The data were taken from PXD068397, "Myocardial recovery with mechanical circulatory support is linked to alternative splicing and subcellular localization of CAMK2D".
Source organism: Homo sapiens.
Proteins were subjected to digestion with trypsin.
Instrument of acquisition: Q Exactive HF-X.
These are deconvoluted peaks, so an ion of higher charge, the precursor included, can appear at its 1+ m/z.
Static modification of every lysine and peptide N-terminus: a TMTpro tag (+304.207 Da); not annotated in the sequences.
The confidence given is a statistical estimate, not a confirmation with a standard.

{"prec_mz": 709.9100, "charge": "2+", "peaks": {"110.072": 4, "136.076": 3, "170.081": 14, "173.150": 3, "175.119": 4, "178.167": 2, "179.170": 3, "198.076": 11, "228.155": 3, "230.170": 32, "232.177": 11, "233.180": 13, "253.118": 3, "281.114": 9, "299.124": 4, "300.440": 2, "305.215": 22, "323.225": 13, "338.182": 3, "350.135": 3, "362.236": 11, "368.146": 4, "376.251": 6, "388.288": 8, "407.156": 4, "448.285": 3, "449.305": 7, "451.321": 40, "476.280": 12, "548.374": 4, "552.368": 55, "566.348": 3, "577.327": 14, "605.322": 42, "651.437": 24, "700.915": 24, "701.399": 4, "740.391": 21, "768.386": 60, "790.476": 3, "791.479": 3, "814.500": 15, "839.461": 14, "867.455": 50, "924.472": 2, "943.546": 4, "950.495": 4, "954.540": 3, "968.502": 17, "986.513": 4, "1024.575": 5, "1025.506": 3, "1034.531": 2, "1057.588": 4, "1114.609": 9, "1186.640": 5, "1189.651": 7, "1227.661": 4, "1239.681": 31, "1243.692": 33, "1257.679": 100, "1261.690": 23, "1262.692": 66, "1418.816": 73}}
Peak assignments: 451.321 (y(1)) | 651.437 (y(3)) | 814.500 (y(4)) | 1057.588 (y(6)) | 362.236 (b(1)) | 605.322 (b(3)) | 768.386 (b(4)) | 968.502 (b(6)) | 950.495 (b(6)-H2O) | 577.327 (a(3)) | 740.391 (a(4)) | 701.399 (precursor-NH3(2+)) | 1418.816 (precursor) | 407.156 (internal QDY) | 136.076 (imm(Y)) | 305.215 (whole tag)
Putative peptide: GQDYLSK, probability 70%
Observed mass: 1417.805 Da